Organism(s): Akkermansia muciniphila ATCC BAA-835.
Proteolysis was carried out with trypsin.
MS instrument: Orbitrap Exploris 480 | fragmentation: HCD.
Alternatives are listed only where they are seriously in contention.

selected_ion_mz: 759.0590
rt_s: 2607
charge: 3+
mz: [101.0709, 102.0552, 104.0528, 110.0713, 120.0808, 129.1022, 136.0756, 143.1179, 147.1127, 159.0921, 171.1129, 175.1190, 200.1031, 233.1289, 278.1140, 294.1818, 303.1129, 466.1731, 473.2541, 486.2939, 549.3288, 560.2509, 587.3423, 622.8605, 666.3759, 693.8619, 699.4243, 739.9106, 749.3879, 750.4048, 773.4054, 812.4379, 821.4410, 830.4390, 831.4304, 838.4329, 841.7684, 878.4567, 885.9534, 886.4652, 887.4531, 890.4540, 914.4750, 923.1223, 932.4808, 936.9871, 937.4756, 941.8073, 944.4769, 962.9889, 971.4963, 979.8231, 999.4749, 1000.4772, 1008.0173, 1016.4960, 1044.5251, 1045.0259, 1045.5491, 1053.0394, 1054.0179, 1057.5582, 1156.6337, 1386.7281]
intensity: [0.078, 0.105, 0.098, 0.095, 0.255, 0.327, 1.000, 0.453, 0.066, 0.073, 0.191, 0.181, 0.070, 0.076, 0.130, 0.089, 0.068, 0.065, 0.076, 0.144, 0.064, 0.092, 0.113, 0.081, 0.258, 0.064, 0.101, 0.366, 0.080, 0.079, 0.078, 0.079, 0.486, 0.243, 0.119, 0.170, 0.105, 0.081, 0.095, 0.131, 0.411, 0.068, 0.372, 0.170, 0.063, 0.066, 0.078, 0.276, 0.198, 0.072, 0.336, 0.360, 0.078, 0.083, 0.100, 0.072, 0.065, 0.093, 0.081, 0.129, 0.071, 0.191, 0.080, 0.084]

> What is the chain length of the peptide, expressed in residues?
Length: 20 residues.

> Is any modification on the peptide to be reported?
No, nothing to report.

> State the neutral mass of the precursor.
Multiplying (m/z − 1.00728) by 3 gives a neutral mass of 2274.155 Da.

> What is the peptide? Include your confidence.
GLYNGEYFSFSPAALRVLDR [very strong, 99%]

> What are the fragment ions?
175.12  y1
549.33  y10^2
622.86  y11^2
666.38  y12^2
739.91  y13^2
821.44  y14^2
914.48  y16^2
971.50  y17^2
171.11  b2
812.44  y14-H2O^2
962.99  y17-NH3^2
143.12  a2
278.11  internal YN
102.06  immonium E
120.08  immonium F
136.08  immonium Y
Probable second peptide in the scan: MNKVLIPTKLSDVAANTLKTAGYEVIQDADTPLEK, 5+, precursor 758.21. Ions: y1 147.11, b4 473.25, y4 486.29, y5 587.34, b6 699.42, y7 773.41, y9 1016.50